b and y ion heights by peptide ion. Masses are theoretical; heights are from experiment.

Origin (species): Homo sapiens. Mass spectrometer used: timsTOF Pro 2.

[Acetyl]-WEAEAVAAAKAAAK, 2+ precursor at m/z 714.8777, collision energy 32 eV
218.150	58	y_2
229.097	100	b_1
289.187	63	y_3
360.224	50	y_4
701.430	54	y_8
728.325	28	b_6
941.436	29	b_9
1069.531	46	b_10
1071.616	42	y_12
1140.568	42	b_11
1211.605	30	b_12
1282.643	19	b_13

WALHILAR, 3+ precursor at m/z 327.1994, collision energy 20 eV
246.156	22	y_2
305.195	33	y_5++
359.240	100	y_3
361.737	26	y_6++
397.256	69	y_7++
472.324	93	y_4
508.267	22	b_4
609.383	64	y_5
722.467	14	y_6
805.472	17	b_7

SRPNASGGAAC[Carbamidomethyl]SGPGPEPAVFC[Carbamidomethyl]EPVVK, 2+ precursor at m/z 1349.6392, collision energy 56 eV
244.140	100	b_2
571.345	44	y_5
1145.602	46	y_10
1173.507	82	b_13
1327.581	65	b_15
1525.772	24	y_14
1553.676	77	b_17

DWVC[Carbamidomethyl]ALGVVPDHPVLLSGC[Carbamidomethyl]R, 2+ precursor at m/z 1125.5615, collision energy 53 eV
401.182	36	b_3
479.203	100	y_4
561.213	59	b_4
592.287	80	y_5
632.250	54	b_5
705.371	38	y_6
802.355	33	b_7
901.424	20	b_8
901.492	45	y_8
1000.492	28	b_9
1153.578	35	y_10
1250.631	27	y_11
1349.699	22	y_12
1505.789	26	y_14

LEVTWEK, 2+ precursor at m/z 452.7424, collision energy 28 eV
243.134	47	b_2
276.155	69	y_2
342.202	59	b_3
462.235	98	y_3
563.282	70	y_4
662.351	100	y_5
791.393	58	y_6

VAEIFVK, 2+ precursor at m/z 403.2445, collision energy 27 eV
246.181	69	y_2
300.155	66	b_3
413.239	67	b_4
506.334	100	y_4
560.308	64	b_5
635.376	30	y_5
706.413	88	y_6

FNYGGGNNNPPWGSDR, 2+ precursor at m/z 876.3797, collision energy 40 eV
425.182	66	b_3
434.199	84	y_4
596.246	43	b_6
620.279	16	y_5
710.289	28	b_7
717.331	40	y_6
814.384	75	y_7
824.332	37	b_8
928.427	54	y_8
938.375	100	b_9
1035.428	45	b_10
1042.470	40	y_9
1213.534	42	y_11
1270.556	26	y_12
1327.577	25	y_13

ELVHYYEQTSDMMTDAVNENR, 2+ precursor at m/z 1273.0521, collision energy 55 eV
243.134	77	b_2
479.261	40	b_4
642.325	100	b_5
702.353	97	y_6
805.388	42	b_6
918.428	22	y_8
934.430	23	b_7
1049.468	55	y_9
1062.489	51	b_8
1180.509	38	y_10
1483.615	15	y_13